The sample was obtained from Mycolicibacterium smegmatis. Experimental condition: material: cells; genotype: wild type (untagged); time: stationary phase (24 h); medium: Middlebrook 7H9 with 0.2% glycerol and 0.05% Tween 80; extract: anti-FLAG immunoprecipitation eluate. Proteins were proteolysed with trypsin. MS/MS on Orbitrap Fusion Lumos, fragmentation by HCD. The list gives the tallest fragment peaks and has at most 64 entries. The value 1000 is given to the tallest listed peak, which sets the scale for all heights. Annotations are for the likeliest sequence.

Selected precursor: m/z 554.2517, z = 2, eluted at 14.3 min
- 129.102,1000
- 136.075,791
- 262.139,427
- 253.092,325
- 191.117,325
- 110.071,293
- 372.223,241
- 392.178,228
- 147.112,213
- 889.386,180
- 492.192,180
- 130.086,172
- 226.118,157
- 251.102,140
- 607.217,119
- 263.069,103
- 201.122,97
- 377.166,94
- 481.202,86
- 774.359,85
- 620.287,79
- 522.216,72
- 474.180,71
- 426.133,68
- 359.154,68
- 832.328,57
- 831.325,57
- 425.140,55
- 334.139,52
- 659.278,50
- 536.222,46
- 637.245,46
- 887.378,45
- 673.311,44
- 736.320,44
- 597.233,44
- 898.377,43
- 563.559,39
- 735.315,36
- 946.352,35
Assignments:
mz,ion
147.112,y1 +K
372.223,y3 +PQ
673.311,y6 +EGD
774.359,y7 +T
889.386,y8 +D
334.139,b3 +AFD
129.102,y1-H2O
130.086,y1-NH3
191.117,a2
Best candidate: AFDTEGDPQK (0.99)
PTMs: none
Molecular formula: C47H70N12O19
Monoisotopic mass: 1106.4880 Da
Error: +0.7 ppm
Matched intensity: 37%
Cleavages seen: 5 of 9
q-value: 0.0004
Precursor neutral mass: 1106.489 Da
Stretches of unproven order: A1-F2, E5-D7, P8-Q9